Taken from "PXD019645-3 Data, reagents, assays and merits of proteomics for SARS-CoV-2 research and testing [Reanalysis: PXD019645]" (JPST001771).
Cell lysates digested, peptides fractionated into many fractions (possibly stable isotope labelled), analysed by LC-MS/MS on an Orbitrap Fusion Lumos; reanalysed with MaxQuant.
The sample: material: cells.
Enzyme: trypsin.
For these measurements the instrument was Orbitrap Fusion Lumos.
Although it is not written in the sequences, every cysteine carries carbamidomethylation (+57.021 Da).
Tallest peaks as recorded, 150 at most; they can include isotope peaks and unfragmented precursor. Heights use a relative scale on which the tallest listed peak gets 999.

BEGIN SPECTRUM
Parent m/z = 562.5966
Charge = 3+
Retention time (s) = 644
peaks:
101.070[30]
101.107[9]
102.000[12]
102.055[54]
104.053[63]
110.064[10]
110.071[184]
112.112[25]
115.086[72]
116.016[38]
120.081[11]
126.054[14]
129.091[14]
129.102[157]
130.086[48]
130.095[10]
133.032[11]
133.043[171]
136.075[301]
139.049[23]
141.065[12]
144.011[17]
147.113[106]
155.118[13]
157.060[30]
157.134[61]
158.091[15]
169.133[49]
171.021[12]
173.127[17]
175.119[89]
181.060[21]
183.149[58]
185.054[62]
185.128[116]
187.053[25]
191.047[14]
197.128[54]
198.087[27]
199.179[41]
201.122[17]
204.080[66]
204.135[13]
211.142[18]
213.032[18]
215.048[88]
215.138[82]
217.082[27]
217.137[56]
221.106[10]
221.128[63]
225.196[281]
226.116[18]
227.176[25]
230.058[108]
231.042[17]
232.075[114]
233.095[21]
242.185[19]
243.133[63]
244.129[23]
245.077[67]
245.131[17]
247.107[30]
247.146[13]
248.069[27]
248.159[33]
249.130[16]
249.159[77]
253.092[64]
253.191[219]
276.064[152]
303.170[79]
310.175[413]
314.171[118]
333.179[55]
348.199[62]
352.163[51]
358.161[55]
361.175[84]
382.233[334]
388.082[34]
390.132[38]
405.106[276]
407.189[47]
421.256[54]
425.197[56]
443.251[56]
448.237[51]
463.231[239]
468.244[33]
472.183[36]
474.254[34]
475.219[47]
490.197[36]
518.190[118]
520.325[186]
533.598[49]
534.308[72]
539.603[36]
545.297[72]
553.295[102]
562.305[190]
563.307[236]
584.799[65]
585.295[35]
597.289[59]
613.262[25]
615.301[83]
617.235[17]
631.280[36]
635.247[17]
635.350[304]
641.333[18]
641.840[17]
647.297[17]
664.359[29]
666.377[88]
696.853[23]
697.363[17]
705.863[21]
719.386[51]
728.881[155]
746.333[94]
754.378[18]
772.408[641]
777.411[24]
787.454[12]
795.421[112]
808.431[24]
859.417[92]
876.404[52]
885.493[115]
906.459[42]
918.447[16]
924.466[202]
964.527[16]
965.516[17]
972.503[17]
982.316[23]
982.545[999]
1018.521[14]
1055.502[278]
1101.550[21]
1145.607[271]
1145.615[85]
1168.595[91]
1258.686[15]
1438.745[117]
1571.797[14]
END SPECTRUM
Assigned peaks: y1 147.113 | y2 310.175 | y3 425.197 | y4 553.295 | y5 666.377 | y6 795.421 | y7 924.466 | y8 1055.502 | y9 1168.595 | y9²⁺ 584.799 | y10²⁺ 641.333 | y11²⁺ 705.863 | b2 276.064 | b3 405.106 | b4 518.190 | b5 631.280 | y1-H2O 129.102 | y1-NH3 130.086 | y3-H2O 407.189 | y6-H2O 777.411 | y7-H2O 906.459 | y11-H2O²⁺ 696.853 | y12-H2O²⁺ 754.378 | b5-H2O 613.262 | a1 133.043 | a2 248.069 | a4 490.197 | internal DEI 358.161 | internal MEE 390.132 | imm(K) 101.107 | imm(E) 102.055 | imm(M) 104.053 | imm(Y) 136.075 | y10²⁺ isotope 641.840
Best candidate: CDEILMEEIKDYK
Chance of being right: 0.99
PTMs: only the fixed ones
Formula: C72H116N16O26S2
Share of listed intensity explained: 28%
Cleavages seen: 11 of 12